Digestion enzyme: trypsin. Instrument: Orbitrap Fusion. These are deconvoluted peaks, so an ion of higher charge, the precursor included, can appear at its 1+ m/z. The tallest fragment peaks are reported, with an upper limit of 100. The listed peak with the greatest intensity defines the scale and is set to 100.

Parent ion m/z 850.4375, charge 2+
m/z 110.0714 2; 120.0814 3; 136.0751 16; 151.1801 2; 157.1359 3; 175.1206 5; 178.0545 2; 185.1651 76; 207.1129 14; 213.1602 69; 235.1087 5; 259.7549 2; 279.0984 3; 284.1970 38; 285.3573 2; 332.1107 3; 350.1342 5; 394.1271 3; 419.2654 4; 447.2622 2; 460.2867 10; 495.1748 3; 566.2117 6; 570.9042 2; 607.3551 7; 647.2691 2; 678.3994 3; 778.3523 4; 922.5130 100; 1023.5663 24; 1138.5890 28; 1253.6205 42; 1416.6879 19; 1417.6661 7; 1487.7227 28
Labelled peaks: 922.5130 [y(8)]; 185.1651 [a(2)]; 213.1602 [b(2)]; 1253.6205 [y(11)]; 284.1970 [b(3)]; 1487.7227 [y(13)]; 1138.5890 [y(10)]; 1023.5663 [y(9)]; 1416.6879 [y(12)]; 136.0751 [imm. Y]; 207.1129 [int AY-CO]; 460.2867 [y(4)]; 607.3551 [y(5)]; 235.1087 [int AY]; 350.1342 [int AYD]; 175.1206 [y(1)]; 419.2654 [a(4)]; 778.3523 [b(7)]; 394.1271 [int YDD]; 120.0814 [imm. F]; 495.1748 [int YDDT]; 279.0984 [int YD]; 332.1107 [int DDT]; 678.3994 [y(6)]; 447.2622 [b(4)]
Call: VIAYDDTPFAFTALR (prob. 99%)
Chemical formula: C80H118N18O23
Theoretical neutral mass: 1698.8617 Da